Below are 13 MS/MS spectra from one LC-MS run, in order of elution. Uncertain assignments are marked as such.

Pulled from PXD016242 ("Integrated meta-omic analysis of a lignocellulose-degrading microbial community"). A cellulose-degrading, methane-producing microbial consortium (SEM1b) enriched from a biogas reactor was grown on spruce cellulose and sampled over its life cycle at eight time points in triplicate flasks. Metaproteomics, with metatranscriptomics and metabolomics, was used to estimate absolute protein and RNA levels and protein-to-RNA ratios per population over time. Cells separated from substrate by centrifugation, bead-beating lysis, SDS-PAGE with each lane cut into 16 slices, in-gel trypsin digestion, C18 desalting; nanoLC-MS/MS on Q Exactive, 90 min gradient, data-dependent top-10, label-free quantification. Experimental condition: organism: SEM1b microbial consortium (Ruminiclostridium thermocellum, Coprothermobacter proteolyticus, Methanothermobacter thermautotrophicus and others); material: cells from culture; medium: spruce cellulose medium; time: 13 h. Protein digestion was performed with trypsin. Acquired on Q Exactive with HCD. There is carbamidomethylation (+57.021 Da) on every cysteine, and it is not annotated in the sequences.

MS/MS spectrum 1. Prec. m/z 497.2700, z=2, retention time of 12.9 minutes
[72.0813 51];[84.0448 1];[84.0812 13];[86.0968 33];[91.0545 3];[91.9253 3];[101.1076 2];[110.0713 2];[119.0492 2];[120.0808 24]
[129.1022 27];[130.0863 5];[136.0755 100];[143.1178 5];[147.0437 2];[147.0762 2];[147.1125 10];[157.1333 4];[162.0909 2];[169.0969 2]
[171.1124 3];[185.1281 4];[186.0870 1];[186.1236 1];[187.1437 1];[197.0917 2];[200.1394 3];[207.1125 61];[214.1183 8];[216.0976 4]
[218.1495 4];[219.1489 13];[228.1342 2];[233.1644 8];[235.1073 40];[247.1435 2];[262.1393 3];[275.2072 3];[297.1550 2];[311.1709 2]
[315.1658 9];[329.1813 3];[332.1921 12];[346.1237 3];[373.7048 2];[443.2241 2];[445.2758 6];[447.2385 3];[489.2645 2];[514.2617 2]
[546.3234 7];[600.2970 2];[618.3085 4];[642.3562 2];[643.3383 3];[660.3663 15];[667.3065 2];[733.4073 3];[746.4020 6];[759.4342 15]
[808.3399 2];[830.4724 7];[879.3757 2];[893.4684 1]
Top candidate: no peptide assigned

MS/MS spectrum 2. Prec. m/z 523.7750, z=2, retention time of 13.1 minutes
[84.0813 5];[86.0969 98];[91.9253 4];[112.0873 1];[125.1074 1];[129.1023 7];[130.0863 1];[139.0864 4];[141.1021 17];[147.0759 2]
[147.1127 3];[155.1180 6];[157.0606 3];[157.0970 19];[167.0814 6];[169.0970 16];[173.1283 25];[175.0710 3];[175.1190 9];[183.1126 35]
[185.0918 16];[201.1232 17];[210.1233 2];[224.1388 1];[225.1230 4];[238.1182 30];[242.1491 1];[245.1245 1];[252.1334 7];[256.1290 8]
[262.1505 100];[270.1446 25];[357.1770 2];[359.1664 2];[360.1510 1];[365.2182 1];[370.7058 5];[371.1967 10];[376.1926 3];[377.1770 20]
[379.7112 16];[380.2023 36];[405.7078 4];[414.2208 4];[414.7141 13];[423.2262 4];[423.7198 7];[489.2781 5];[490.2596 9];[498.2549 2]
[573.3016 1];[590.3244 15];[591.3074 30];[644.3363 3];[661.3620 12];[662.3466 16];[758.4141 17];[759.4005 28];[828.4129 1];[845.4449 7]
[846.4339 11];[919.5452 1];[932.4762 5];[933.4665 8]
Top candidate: no confident match
Seems to contain ions of: LSSPATLNSR (2+, m/z 523.28): y1 at 175.1190 | b2 at 201.1232 | y2 at 262.1505 | y3 at 376.1926 | y4 at 489.2781 | y5 at 590.3244 | y6 at 661.3620 | y7 at 758.4141 | y8 at 845.4449 | y9 at 932.4762

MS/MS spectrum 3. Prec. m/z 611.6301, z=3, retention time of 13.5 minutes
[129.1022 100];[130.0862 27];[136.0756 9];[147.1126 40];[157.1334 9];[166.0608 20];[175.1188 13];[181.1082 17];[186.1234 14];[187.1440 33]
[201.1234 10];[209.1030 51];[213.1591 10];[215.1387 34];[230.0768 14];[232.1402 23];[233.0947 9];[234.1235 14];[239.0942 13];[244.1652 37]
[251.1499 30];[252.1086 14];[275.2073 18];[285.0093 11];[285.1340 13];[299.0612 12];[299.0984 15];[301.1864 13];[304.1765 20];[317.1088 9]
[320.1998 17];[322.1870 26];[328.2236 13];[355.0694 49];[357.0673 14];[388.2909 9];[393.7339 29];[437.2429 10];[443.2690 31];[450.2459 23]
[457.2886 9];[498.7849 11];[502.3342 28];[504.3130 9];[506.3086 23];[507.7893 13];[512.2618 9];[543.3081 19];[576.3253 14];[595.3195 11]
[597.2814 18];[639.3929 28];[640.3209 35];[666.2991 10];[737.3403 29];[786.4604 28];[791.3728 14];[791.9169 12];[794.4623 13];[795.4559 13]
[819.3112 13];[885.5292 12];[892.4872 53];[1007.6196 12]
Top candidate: not identified

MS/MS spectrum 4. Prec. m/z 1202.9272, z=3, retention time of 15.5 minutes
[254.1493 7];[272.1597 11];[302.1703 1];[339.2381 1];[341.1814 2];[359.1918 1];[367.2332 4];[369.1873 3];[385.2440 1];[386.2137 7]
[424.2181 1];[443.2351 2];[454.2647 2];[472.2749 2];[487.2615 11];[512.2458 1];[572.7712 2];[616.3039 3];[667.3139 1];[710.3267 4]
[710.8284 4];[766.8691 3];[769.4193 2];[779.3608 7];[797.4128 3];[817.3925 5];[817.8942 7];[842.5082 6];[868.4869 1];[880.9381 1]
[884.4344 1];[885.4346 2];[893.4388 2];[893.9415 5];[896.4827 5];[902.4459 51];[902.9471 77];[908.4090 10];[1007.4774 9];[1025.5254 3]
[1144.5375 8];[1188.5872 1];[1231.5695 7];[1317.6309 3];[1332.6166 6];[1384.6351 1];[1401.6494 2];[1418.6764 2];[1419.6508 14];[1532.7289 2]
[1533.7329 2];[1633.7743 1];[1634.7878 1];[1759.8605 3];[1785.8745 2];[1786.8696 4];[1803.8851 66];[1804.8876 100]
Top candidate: no confident match

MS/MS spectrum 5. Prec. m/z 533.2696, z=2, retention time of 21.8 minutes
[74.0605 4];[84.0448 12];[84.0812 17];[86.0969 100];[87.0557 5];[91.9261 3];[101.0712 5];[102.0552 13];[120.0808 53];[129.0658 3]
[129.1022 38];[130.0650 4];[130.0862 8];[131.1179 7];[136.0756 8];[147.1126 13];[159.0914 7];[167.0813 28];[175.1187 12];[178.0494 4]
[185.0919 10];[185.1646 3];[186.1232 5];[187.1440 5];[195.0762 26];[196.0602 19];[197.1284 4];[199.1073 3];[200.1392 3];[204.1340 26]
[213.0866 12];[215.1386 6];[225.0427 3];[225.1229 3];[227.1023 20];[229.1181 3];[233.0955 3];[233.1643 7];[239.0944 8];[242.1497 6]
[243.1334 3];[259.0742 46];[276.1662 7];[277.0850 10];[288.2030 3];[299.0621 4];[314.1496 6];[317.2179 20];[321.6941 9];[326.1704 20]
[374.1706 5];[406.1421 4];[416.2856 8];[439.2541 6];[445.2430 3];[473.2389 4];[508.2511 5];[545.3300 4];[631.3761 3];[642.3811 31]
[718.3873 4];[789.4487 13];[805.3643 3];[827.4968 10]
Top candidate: EMYPEVLGK
Match probability: 95%
Peak identities: imm(E-18) at 84.0448 | imm(K-17) at 84.0812 | imm(L/I) at 86.0969 | a1 at 102.0552 | y1-18 at 129.1022 | y1-17 at 130.0862 | imm(Y) at 136.0756 | y1 at 147.1126 | y2-18 at 186.1232 | y2 at 204.1340 | a2 at 233.0955 | y3 at 317.2179 | y6(2+) at 321.6941 | internal PEV at 326.1704 | b3-18 at 406.1421 | y4 at 416.2856 | internal PEVL at 439.2541 | y5 at 545.3300 | y6 at 642.3811

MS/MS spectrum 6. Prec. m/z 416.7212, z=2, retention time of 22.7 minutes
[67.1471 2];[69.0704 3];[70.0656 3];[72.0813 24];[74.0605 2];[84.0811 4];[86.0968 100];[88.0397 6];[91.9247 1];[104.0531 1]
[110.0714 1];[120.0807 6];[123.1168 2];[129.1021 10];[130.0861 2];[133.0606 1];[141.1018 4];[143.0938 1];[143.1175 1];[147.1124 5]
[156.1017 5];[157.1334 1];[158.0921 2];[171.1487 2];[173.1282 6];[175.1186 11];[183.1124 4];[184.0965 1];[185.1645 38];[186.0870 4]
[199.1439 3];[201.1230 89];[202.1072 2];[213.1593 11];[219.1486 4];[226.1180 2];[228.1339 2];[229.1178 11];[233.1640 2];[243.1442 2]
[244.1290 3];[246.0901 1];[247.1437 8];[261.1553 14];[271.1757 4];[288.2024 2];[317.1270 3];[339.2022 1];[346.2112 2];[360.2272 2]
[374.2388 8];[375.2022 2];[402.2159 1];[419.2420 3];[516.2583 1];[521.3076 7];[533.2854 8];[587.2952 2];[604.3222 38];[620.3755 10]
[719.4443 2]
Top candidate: DIANMLR
Match probability: 80%
Other possibilities: DIANMIR (5%)
These differ only by I and L, which have the same mass.
Peak identities (top candidate): imm(L/I) at 86.0968 | a1 at 88.0397 | imm(M) at 104.0531 | y1-17 at 158.0921 | y1 at 175.1186 | internal AN at 186.0870 | a2 at 201.1230 | b2 at 229.1178 | internal NM at 246.0901 | y2-17 at 271.1757 | y2 at 288.2024 | internal ANM at 317.1270 | y3-17 at 402.2159 | y3 at 419.2420 | y4-17 at 516.2583 | y4 at 533.2854 | y5-17 at 587.2952 | y5 at 604.3222
Apparently also in the isolation window: IVVFLNK (2+, m/z 416.77): y1 at 147.1124 | b2 at 213.1593 | y2 at 261.1553 | y3 at 374.2388 | y4 at 521.3076 | y5 at 620.3755 | y6 at 719.4443

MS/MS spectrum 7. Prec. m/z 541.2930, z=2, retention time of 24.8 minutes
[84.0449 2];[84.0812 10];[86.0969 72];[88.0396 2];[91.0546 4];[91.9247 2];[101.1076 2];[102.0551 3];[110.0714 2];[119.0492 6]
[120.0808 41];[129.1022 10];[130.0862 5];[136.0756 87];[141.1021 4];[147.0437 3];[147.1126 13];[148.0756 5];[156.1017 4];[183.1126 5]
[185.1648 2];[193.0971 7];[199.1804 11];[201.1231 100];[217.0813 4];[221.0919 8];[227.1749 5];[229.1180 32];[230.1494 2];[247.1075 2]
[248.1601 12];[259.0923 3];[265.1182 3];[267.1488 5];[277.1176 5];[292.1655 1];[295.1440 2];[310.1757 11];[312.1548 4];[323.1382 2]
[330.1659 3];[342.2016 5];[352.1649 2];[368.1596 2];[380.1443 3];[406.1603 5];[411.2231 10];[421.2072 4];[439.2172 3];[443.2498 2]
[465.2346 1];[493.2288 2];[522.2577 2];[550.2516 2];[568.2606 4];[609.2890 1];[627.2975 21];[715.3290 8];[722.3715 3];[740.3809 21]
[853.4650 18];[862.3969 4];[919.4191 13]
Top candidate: DIILSEYTK
Match probability: 95%
Peak identities: imm(E-18) at 84.0449 | imm(K-17) at 84.0812 | imm(L/I) at 86.0969 | a1 at 88.0396 | imm(K) at 101.1076 | imm(E) at 102.0551 | y1-18 at 129.1022 | y1-17 at 130.0862 | imm(Y) at 136.0756 | y1 at 147.1126 | internal II-28 at 199.1804 | a2 at 201.1231 | internal SE at 217.0813 | internal II at 227.1749 | b2 at 229.1180 | y2-18 at 230.1494 | internal YT-18 at 247.1075 | y2 at 248.1601 | internal YT at 265.1182 | internal LSE-18 at 312.1548 | internal LSE at 330.1659 | b3 at 342.2016 | internal SEY at 380.1443 | y3 at 411.2231 | internal ILSE at 443.2498 | internal LSEY at 493.2288 | y4-18 at 522.2577 | y5-18 at 609.2890 | y5 at 627.2975 | y6-18 at 722.3715 | y6 at 740.3809 | y7 at 853.4650
Apparently also in the isolation window: YGFFEEYK (2+, m/z 541.75): b2 at 221.0919 | y2 at 310.1757 | b3 at 368.1596 | y3 at 439.2172 | y4 at 568.2606 | y5 at 715.3290 | y6 at 862.3969 | y7 at 919.4191

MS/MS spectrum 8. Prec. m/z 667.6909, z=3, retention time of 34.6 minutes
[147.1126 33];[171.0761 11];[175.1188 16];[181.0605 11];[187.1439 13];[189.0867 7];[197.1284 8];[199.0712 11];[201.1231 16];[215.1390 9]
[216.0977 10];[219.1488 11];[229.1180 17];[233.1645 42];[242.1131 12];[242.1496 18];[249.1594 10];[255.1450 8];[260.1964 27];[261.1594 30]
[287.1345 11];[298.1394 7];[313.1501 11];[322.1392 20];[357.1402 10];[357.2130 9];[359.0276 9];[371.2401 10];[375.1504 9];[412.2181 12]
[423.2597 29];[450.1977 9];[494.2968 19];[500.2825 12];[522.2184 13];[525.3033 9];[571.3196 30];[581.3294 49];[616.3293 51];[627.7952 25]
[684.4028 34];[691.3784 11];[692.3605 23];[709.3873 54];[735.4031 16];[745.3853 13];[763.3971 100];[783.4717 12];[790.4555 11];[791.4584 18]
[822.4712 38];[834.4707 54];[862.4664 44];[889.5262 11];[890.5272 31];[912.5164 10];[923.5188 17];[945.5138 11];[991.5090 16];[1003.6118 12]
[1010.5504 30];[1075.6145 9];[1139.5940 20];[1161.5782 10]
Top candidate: no confident match

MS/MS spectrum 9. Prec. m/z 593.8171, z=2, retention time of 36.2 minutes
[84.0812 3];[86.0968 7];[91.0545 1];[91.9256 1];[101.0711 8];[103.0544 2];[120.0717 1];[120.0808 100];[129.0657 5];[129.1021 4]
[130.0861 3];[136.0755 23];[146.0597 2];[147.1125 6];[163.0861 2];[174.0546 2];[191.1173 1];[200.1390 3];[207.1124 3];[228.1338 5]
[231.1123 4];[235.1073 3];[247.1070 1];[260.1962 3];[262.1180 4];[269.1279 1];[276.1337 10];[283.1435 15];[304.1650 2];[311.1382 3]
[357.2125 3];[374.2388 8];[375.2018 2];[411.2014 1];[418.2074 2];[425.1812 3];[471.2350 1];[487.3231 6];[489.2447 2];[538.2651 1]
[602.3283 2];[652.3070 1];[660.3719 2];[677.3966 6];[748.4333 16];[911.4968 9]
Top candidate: GAFYVFVDIR
Match probability: 40%
Peak identities: imm(L/I) at 86.0968 | a2 at 101.0711 | imm(F) at 120.0808 | b2 at 129.0657 | imm(Y) at 136.0755 | b3 at 276.1337 | internal FY-28 at 283.1435 | internal FY at 311.1382 | b5 at 538.2651 | y6 at 748.4333 | y7 at 911.4968

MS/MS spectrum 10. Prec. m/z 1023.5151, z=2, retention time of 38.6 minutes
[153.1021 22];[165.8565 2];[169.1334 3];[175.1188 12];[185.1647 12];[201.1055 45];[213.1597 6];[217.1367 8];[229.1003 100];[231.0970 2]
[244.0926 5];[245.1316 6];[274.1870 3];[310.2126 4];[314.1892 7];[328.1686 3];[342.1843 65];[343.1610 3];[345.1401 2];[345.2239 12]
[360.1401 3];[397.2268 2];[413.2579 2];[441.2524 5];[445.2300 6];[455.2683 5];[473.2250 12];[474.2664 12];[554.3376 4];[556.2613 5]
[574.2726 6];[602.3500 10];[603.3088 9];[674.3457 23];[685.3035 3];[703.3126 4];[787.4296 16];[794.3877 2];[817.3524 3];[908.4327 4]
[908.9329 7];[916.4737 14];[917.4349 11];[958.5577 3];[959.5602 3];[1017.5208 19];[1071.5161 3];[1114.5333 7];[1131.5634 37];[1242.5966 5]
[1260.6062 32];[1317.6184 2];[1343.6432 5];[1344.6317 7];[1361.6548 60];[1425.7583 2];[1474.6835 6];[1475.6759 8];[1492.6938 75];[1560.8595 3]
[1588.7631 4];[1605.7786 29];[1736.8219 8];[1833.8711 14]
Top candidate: no confident match

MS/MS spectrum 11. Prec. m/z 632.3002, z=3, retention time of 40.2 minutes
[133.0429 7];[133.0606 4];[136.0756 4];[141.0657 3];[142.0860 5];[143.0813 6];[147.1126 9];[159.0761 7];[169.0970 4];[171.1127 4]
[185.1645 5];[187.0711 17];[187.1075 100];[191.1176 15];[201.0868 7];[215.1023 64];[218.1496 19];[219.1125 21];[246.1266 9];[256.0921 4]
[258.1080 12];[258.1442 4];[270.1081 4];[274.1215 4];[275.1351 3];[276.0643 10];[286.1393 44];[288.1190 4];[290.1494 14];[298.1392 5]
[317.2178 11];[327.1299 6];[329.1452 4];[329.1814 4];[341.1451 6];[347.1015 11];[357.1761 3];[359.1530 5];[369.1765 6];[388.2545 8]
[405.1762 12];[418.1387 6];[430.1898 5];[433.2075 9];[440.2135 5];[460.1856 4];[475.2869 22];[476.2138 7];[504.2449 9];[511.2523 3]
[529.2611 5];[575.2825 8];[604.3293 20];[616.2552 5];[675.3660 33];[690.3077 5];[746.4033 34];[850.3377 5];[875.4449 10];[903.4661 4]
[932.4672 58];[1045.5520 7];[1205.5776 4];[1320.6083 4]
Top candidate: no reliable match

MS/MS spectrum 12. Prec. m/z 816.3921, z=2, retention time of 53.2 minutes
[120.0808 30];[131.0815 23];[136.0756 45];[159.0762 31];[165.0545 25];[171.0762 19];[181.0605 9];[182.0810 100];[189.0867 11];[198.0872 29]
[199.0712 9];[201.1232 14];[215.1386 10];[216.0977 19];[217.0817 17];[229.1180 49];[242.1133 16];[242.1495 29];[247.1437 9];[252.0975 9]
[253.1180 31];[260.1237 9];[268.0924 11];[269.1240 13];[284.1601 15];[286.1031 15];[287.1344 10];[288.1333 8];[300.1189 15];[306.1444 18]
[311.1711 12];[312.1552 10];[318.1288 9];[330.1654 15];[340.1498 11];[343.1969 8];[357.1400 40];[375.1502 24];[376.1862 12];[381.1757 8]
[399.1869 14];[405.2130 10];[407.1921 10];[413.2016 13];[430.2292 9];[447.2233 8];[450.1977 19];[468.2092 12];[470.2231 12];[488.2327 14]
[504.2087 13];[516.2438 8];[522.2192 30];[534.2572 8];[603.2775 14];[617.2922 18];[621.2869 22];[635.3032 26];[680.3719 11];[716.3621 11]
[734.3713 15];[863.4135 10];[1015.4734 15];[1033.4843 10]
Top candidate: no confident match

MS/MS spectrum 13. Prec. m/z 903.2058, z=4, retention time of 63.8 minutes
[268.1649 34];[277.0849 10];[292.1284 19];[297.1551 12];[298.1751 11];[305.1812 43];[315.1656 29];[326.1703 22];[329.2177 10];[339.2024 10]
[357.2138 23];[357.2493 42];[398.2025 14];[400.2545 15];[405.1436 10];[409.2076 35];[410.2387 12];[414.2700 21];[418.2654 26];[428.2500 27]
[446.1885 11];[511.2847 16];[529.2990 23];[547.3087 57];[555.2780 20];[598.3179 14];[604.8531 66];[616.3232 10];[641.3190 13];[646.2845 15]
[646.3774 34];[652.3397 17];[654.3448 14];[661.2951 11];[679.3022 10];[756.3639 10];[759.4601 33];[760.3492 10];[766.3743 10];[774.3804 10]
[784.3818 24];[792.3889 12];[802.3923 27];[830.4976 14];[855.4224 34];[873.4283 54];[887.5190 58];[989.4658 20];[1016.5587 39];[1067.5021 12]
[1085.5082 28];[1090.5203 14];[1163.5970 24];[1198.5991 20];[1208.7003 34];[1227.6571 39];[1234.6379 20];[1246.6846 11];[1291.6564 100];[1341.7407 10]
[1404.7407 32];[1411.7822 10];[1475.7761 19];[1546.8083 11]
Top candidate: no reliable match